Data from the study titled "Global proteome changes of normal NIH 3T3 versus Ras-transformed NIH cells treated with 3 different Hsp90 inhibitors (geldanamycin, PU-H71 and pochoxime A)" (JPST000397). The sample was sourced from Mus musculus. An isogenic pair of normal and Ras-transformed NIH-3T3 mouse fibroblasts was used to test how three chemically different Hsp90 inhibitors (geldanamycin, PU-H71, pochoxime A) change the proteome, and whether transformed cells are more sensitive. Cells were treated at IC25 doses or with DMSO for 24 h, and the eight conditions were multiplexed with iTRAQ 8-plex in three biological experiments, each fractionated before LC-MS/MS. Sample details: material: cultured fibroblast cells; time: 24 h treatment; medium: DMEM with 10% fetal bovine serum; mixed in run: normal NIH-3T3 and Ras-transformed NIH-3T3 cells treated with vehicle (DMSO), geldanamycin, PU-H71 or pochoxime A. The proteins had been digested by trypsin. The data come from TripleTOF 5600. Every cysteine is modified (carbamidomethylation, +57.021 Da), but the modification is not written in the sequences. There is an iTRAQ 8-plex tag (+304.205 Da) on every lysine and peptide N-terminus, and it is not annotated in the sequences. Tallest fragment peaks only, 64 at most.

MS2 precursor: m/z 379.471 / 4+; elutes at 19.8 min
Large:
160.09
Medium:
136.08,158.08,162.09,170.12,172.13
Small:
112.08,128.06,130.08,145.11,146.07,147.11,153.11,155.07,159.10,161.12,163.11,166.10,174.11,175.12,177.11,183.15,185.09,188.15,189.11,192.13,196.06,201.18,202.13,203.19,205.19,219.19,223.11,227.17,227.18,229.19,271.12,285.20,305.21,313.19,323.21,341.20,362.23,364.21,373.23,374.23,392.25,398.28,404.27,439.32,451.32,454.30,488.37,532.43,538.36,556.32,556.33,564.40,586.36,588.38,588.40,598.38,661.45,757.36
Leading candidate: SYSDPPLK, 0.90
PTMs: only the fixed ones; Elemental formula: C55[13C]14H111N15[15N]2O20; Share of listed intensity explained: 11%; Source protein: Heterogeneous nuclear ribonucleoprotein F (Hnrnpf, Q9Z2X1); Observed mass: 1513.855 Da
Fragment assignments: 451.32 (y1 +K), 564.40 (y2 +L), 661.45 (y3 +P), 392.25 (b1 +S), 757.36 (b4 +YSD), 136.08 (Imm-Y)